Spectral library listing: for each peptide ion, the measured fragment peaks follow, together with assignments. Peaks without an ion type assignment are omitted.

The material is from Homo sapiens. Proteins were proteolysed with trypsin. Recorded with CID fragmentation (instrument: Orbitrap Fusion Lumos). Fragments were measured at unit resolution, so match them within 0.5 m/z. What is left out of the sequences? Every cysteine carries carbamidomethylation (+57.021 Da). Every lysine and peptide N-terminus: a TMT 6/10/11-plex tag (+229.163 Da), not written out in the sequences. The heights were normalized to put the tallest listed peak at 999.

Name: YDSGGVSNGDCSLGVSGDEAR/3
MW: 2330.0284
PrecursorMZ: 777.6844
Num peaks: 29
375.17 41 y3+
547.22 365 y5+
548.22 156 y5+ isotope
616.30 48 y6-H2O+
634.27 910 y6+
635.27 351 y6+ isotope
652.32 43 b4+
705.90 113 b12-H2O++
715.07 110 b12++
716.35 42 y7-NH3+
718.88 92 y14++
733.36 116 y7+
762.58 454 y15++
790.34 522 y8+
800.23 578 b14++
808.40 321 b6+
809.40 166 b6+ isotope
849.77 999 b15++
892.78 80 b16++
895.47 59 b7+
896.32 43 b7+ isotope
903.45 84 y9+
904.50 50 y9+ isotope
990.59 41 y10+
991.52 45 b8-H2O+
1009.49 82 b8+
1010.49 53 b8+ isotope
1079.33 80 b20++
1181.47 52 b10+
Conf.: firm